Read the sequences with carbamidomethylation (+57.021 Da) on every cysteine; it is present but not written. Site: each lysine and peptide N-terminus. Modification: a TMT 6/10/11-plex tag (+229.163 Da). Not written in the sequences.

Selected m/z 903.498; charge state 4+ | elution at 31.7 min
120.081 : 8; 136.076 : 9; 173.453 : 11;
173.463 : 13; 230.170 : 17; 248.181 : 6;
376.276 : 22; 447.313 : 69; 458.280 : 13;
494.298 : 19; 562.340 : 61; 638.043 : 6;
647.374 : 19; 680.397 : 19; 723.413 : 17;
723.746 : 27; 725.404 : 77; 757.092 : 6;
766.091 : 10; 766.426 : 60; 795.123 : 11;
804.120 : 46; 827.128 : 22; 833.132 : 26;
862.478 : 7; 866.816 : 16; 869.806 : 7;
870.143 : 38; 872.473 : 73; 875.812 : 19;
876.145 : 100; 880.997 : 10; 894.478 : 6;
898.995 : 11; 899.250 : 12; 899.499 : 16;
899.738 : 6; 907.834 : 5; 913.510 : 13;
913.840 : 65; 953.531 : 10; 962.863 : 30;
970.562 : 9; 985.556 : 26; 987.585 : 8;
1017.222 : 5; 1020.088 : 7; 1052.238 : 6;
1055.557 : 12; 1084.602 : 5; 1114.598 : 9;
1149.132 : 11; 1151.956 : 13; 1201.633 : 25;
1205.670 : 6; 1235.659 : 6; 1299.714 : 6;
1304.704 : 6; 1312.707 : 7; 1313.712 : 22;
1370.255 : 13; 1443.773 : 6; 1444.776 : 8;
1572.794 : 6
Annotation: [(376.276, "y1"), (447.313, "y2"), (562.340, "y3"), (725.404, "y4"), (872.473, "y5"), (985.556, "y6"), (1114.598, "y7"), (1201.633, "y8"), (1572.794, "y11"), (1312.707, "y18^2+"), (458.280, "b2"), (987.585, "b5"), (494.298, "b5^2+"), (970.562, "b11^2+"), (647.374, "b11^3+"), (1020.088, "b12^2+"), (680.397, "b12^3+"), (723.413, "b13^3+"), (1149.132, "b14^2+"), (766.426, "b14^3+"), (1205.670, "b15^2+"), (804.120, "b15^3+"), (833.132, "b16^3+"), (1313.712, "b17^2+"), (876.145, "b17^3+"), (1370.255, "b18^2+"), (913.840, "b18^3+"), (962.863, "b19^3+"), (1017.222, "b20^3+"), (1055.557, "b21^3+"), (1299.714, "b8-17"), (1304.704, "b17-18^2+"), (898.995, "precursor-18^4+"), (899.250, "precursor-17^4+"), (120.081, "imm(F)"), (136.076, "imm(Y)"), (230.170, "whole tag"), (723.746, "b13^3+ isotope"), (899.499, "precursor-17^4+ isotope")]
Shortlist:
- IN[+0.9840]GKDSIEKEHVEEISELFYDAK, confident, 98%
Elemental formula: C151[13C]16H264N32[15N]4O51; Intensity explained: 79%; Backbone bonds with an ion: 14 of 22; Residues whose order the peaks leave open: I1-N2, G3-D5, S6-H11

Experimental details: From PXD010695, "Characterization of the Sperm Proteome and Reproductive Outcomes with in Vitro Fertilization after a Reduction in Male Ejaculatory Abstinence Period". The sample was taken from Homo sapiens. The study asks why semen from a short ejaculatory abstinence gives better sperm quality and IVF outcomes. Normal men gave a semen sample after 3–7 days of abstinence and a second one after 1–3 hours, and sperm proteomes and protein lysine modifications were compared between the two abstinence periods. Sample conditions: material: sperm from semen; clinical group: normal. Digest: trypsin. Fragment spectra were generated by HCD and measured on Orbitrap Fusion.